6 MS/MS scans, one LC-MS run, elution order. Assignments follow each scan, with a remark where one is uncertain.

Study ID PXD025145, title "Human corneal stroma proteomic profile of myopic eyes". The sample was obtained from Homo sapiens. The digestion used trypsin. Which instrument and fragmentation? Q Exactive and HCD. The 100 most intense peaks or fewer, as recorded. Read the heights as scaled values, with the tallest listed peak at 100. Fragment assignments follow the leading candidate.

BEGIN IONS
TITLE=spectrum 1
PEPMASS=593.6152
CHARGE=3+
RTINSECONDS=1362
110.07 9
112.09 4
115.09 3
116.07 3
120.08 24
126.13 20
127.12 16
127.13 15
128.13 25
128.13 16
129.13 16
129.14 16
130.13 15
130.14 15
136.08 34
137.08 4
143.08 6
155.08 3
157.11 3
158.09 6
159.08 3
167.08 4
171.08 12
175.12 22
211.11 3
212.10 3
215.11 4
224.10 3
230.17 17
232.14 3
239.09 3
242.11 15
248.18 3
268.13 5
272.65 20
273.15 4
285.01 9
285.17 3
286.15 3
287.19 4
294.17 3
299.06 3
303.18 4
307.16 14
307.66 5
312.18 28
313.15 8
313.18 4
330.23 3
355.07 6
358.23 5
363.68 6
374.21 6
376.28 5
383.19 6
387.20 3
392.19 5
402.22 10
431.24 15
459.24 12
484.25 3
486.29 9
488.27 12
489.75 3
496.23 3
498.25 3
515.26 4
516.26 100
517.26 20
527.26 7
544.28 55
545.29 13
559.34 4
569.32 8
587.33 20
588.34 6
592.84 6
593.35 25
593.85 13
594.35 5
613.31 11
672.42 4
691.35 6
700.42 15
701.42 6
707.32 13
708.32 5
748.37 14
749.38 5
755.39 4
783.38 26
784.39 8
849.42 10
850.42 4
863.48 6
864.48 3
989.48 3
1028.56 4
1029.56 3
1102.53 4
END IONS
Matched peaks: R-NH3 immonium (112.09), int AA-CO (115.09), F immonium (120.08), tag reporter (126.13), tag reporter (127.12), tag reporter (127.13), tag reporter (128.13), tag reporter (128.13), tag reporter (129.13), tag reporter (129.14), tag reporter (130.13), tag reporter (130.14), int AA (143.08), int GP (155.08), y1-H2O (157.11), y1-NH3 (158.09), int TG (159.08), int P(ox)G (171.08), y1 (175.12), int PP(ox) (211.11), int GGP (212.10), y2-NH3 (215.11), cleaved tag (230.17), y2 (232.14), int P(ox)GA (242.11), int GPP(ox) (268.13), y6++ (272.65), y6++ 13C (273.15), y3-H2O (285.17), y3-NH3 (286.15), b1 (287.19), y3 (303.18), int P(ox)GAA (313.15), y4 (374.21), b2 (402.22), y5 (431.24), b3 (459.24), a4 (488.27), b4-H2O (498.25), b4 (516.26), b4 13C (517.26), y6-NH3 (527.26), y6 (544.28), y6 13C (545.29), b5 (613.31), y7 (691.35), y8 (748.37), y8 13C (749.38), a7 (755.39), b7 (783.38), b7 13C (784.39), y9 (849.42), y9 13C (850.42), y11-CH4SO (989.48), y12-CH4SO (1102.53)
Possible identities:
1. (tmt)-GDGGPP(ox)GM(ox)TGFP(ox)GAAGR [90%]
Modified residues: a TMT 6/10/11-plex tag on the N-terminus, oxidation on P6, oxidation on M8 and oxidation on P12 | Molecular formula: C71[13C]4H116N21[15N]O26S | Calculated monoisotopic mass: 1777.8256 Da | Precursor error: -1.0 ppm | Protein match: Collagen alpha-2(I) chain (COL1A2, P08123) | Residues: 778-794

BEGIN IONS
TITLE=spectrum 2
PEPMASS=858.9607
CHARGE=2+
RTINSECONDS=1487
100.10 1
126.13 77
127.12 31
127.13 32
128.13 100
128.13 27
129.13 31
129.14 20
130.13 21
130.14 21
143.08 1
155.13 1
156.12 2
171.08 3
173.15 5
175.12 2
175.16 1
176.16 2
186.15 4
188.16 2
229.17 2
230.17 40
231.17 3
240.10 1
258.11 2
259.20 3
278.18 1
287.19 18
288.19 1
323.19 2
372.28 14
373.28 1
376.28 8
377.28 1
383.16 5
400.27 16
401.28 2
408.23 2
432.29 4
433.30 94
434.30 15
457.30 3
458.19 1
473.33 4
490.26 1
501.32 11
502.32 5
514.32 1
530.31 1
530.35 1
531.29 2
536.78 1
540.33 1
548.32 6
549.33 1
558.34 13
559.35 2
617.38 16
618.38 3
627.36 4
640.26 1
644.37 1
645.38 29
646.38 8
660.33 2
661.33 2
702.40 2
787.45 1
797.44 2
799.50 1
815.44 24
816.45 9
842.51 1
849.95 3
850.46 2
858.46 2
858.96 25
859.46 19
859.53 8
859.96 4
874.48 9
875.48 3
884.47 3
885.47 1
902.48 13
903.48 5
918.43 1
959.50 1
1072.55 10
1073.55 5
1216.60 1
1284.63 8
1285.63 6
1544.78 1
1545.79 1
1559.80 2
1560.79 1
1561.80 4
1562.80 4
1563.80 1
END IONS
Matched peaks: tag reporter (126.13), tag reporter (127.12), tag reporter (127.13), tag reporter (128.13), tag reporter (128.13), tag reporter (129.13), tag reporter (129.14), tag reporter (130.13), tag reporter (130.14), int P(ox)G-CO (143.08), int P(ox)G (171.08), cleaved tag (230.17), cleaved tag 13C (231.17), int GSP(ox)-H2O (240.10), int GSP(ox) (258.11), a1 (259.20), b1 (287.19), b1 13C (288.19), a2 (372.28), a2 13C (373.28), y1 (376.28), y1 13C (377.28), int P(ox)GPD (383.16), b2 (400.27), b2 13C (401.28), y2 (433.30), y2 13C (434.30), a3 (473.33), b3 (501.32), y3-H2O (530.31), a4 (530.35), y3-NH3 (531.29), y9++ (536.78), b4-H2O (540.33), y3 (548.32), y3 13C (549.33), b4 (558.34), b4 13C (559.35), a5 (617.38), a5 13C (618.38), b5-H2O (627.36), b5 (645.38), b5 13C (646.38), y5 (702.40), a7 (787.45), b7-H2O (797.44), b7 (815.44), b7 13C (816.45), prec-H2O++ (849.95), prec-H2O++ 13C (850.46), prec++ (858.96), prec++ 13C (859.46), prec++ 13C2 (859.96), a8 (874.48), a8 13C (875.48), b8-H2O (884.47), b8-H2O 13C (885.47), b8 (902.48), b8 13C (903.48), y8 (959.50), b10 (1072.55), b10 13C (1073.55), y11 (1216.60), b12 (1284.63), b12 13C (1285.63)
Possible identities:
1. (tmt)-GLTGSP(ox)GSP(ox)GPDGK(tmt) [70%]
2. another sequence or form [30%]

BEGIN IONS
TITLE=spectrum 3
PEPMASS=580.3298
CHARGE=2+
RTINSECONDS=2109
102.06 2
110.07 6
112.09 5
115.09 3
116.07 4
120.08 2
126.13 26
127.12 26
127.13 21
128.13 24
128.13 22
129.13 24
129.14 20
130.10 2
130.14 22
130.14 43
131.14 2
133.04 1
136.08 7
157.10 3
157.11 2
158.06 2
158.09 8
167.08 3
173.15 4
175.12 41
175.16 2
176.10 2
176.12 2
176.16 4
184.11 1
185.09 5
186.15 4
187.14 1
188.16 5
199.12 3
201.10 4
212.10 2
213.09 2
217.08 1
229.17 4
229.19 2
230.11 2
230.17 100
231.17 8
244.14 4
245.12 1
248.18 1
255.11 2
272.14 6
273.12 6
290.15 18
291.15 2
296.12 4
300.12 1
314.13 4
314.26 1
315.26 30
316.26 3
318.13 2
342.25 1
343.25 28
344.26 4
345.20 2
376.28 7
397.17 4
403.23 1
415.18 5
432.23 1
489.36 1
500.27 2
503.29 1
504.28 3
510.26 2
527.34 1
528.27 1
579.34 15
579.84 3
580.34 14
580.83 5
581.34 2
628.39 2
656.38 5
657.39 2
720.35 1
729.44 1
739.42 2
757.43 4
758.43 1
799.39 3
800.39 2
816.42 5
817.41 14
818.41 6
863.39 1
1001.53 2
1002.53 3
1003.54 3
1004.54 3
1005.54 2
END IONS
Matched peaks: E immonium (102.06), R-NH3 immonium (112.09), tag reporter (126.13), tag reporter (127.12), tag reporter (127.13), tag reporter (128.13), tag reporter (128.13), tag reporter (129.13), tag reporter (129.14), tag reporter (130.14), tag reporter (130.14), tag reporter (131.14), y1-H2O (157.11), y1-NH3 (158.09), y1 (175.12), y1 13C (176.12), cleaved tag (230.17), cleaved tag 13C (231.17), y2-H2O (272.14), y2-NH3 (273.12), y2 (290.15), y2 13C (291.15), int PSE-H2O (296.12), int SET-H2O (300.12), int PSE (314.13), a1 (315.26), a1 13C (316.26), int SET (318.13), b1 (343.25), b1 13C (344.26), y3 (403.23), int PSET (415.18), y4 (504.28), b3 (527.34), int PSETL (528.27), a4 (628.39), b4 (656.38), b4 13C (657.39), y6 (720.35), b5-H2O (739.42), b5 (757.43), b5 13C (758.43), y7-H2O (799.39), y7-NH3 (800.39), y7 (817.41), y7 13C (818.41)
Possible identities:
1. (tmt)-IPSETLN(deam)R [99%]
Modified residues: a TMT 6/10/11-plex tag on the N-terminus and deamidation on N7 | Molecular formula: C47[13C]4H87N12[15N]O17 | Calculated monoisotopic mass: 1158.6447 Da | Precursor error: +0.3 ppm | Protein match: Transforming growth factor-beta-induced protein ig-h3 (TGFBI, Q15582) | Residues: 288-295

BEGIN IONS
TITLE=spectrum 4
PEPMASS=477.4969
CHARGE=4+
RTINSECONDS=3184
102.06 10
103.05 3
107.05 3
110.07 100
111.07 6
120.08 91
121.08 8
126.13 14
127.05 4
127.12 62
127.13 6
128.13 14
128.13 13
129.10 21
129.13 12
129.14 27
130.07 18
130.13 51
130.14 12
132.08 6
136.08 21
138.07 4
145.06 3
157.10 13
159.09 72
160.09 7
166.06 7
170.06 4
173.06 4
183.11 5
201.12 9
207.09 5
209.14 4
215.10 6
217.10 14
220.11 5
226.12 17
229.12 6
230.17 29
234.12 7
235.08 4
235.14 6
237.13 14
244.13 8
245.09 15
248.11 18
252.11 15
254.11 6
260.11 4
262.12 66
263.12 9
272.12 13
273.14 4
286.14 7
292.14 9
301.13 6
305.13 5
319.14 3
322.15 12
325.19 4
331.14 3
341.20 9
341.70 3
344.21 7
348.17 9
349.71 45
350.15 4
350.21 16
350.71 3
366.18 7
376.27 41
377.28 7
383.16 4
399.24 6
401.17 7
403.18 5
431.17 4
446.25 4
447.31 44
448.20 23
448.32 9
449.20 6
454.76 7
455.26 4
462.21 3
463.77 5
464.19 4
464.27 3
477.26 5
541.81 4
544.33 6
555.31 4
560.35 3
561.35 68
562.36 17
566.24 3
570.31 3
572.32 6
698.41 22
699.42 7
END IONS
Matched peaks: E immonium (102.06), H immonium (110.07), H immonium 13C (111.07), F immonium (120.08), F immonium 13C (121.08), tag reporter (126.13), tag reporter (127.12), tag reporter (127.13), tag reporter (128.13), tag reporter (128.13), int GV-CO (129.10), tag reporter (129.13), tag reporter (129.14), tag reporter (130.13), tag reporter (130.14), Y immonium (136.08), int DG-CO (145.06), int GV (157.10), W immonium (159.09), W immonium 13C (160.09), int DG (173.06), int VE-CO (201.12), int VH-CO (209.14), int VD (215.10), int VE (229.12), cleaved tag (230.17), a2 (234.12), int VH (237.13), b2-NH3 (245.09), int HN (252.11), b2 (262.12), b2 13C (263.12), int VDG (272.12), int NW-CO (273.14), int GVE (286.14), int NW (301.13), int WY-CO (322.15), y4-NH3++ (341.20), y4-NH3++ 13C (341.70), int EVH-H2O (348.17), y4++ (349.71), int WY (350.15), y4++ 13C (350.21), y4++ 13C2 (350.71), int EVH (366.18), y1 (376.27), y1 13C (377.28), y5++ (399.24), int DGVE (401.17), b3-NH3 (431.17), y2 (447.31), b3 (448.20), y2 13C (448.32), b3 13C (449.20), y6-H2O++ (454.76), y6-H2O++ 13C (455.26), y6++ (463.77), int NWY (464.19), y6++ 13C (464.27), y8++ (541.81), y3-NH3 (544.33), y3 (561.35), y3 13C (562.36), y4 (698.41), y4 13C (699.42)
Possible identities:
1. FNWYVDGVEVHNAK(tmt) [99%]
Modified residues: a TMT 6/10/11-plex tag on K14 | Molecular formula: C86[13C]4H128N21[15N]O24 | Calculated monoisotopic mass: 1905.9576 Da | Precursor error: +0.4 ppm

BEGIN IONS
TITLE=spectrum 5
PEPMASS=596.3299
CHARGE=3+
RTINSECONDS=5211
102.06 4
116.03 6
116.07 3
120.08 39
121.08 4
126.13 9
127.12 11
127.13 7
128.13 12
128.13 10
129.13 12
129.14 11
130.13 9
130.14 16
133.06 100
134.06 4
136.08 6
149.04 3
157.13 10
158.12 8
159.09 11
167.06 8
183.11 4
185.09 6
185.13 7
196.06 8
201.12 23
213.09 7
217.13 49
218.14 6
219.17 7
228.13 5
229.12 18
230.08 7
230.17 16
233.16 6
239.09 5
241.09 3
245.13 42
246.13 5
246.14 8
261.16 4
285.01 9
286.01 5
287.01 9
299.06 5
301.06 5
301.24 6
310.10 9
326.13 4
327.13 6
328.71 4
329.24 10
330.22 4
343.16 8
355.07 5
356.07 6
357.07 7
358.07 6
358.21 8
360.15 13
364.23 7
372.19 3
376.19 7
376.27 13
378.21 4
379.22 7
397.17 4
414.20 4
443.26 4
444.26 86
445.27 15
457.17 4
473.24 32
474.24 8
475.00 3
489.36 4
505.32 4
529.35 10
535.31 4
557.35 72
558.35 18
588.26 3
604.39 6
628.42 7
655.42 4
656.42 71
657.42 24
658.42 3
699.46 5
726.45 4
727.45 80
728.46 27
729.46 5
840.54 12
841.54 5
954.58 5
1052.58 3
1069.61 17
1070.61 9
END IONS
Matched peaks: y1-NH3 (116.03), F immonium (120.08), F immonium 13C (121.08), tag reporter (126.13), tag reporter (127.12), tag reporter (127.13), tag reporter (128.13), tag reporter (128.13), tag reporter (129.13), tag reporter (129.14), tag reporter (130.13), tag reporter (130.14), y1 (133.06), y1 13C (134.06), int AI-CO (157.13), int DP-CO (185.09), int AI (185.13), int DP (213.09), int PF-CO (217.13), int PF-CO 13C (218.14), y2-H2O (228.13), y2-NH3 (229.12), int ND (230.08), cleaved tag (230.17), int FI-CO (233.16), int PF (245.13), int PF 13C (246.13), y2 (246.14), int FI (261.16), a1 (301.24), int NDP (327.13), b1 (329.24), y3-H2O (343.16), int PFI (358.21), int DPF (360.15), int FID (376.19), int AIND (414.20), b2 (444.26), b2 13C (445.27), int DPFI (473.24), int DPFI 13C (474.24), a3 (529.35), b3 (557.35), b3 13C (558.35), a4 (628.42), b4 (656.42), b4 13C (657.42), b4 13C2 (658.42), a5 (699.46), b5 (727.45), b5 13C (728.46), b5 13C2 (729.46), b6 (840.54), b6 13C (841.54), b7 (954.58), b8-NH3 (1052.58), b8 (1069.61), b8 13C (1070.61)
Possible identities:
1. (tmt)-VDIVAINDPFIDLN [99%]
Modified residues: a TMT 6/10/11-plex tag on the N-terminus | Molecular formula: C79[13C]4H132N17[15N]O25 | Calculated monoisotopic mass: 1785.9716 Da | Precursor error: -2.1 ppm | Protein match: Glyceraldehyde-3-phosphate dehydrogenase (GAPDH, P04406) | Residues: 28-41

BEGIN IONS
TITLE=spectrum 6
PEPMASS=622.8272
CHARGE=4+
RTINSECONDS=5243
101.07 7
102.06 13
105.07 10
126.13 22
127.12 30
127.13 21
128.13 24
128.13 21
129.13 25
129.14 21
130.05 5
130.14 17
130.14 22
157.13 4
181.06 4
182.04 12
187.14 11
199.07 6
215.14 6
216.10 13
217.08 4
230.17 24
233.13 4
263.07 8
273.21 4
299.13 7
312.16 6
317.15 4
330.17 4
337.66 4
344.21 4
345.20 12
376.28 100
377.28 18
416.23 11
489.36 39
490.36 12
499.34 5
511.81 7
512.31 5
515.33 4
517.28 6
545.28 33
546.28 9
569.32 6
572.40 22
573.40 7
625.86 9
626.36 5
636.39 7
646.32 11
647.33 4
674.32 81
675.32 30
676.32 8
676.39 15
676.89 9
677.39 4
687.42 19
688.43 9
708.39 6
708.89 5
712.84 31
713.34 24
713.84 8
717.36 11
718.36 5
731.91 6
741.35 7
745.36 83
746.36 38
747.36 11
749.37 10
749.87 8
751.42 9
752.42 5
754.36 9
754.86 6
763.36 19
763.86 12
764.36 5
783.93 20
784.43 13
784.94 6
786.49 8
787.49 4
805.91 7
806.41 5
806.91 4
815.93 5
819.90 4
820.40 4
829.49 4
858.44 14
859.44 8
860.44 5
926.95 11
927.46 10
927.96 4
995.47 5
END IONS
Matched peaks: Q immonium (101.07), E immonium (102.06), tag reporter (126.13), tag reporter (127.12), tag reporter (127.13), tag reporter (128.13), tag reporter (128.13), tag reporter (129.13), tag reporter (129.14), tag reporter (130.14), tag reporter (130.14), int TI-CO (187.14), int TI (215.14), int SQ (216.10), cleaved tag (230.17), int DM(ox) (263.07), int SQT-H2O (299.13), int SQT (317.15), b1 (345.20), y1 (376.28), y1 13C (377.28), b2 (416.23), y2 (489.36), y2 13C (490.36), a3 (517.28), b3 (545.28), b3 13C (546.28), y3-CH4SO (572.40), y3-CH4SO 13C (573.40), y3 (636.39), a4 (646.32), a4 13C (647.33), b4 (674.32), b4 13C (675.32), b4 13C2 (676.32), y10-CH4SO++ (676.39), y10-CH4SO++ 13C (676.89), y10-CH4SO++ 13C2 (677.39), y4-CH4SO (687.42), y4-CH4SO 13C (688.43), y10++ (708.39), y10++ 13C (708.89), a5 (717.36), a5 13C (718.36), b5 (745.36), b5 13C (746.36), b5 13C2 (747.36), y4 (751.42), y4 13C (752.42), y12-CH4SO++ (783.93), y12-CH4SO++ 13C (784.43), y12-CH4SO++ 13C2 (784.94), y5-CH4SO (786.49), y5-CH4SO 13C (787.49), y12++ (815.93), b6 (858.44), b6 13C (859.44), b6 13C2 (860.44)
Possible identities:
1. (tmt)-DAEEAISQTIDTIVDM(ox)IK(tmt) with a sodium ion in place of a proton (+21.982 Da); the site is not settled [90%]
Protein match: Collagen alpha-1(VI) chain (COL6A1, P12109) | Residues: 223-240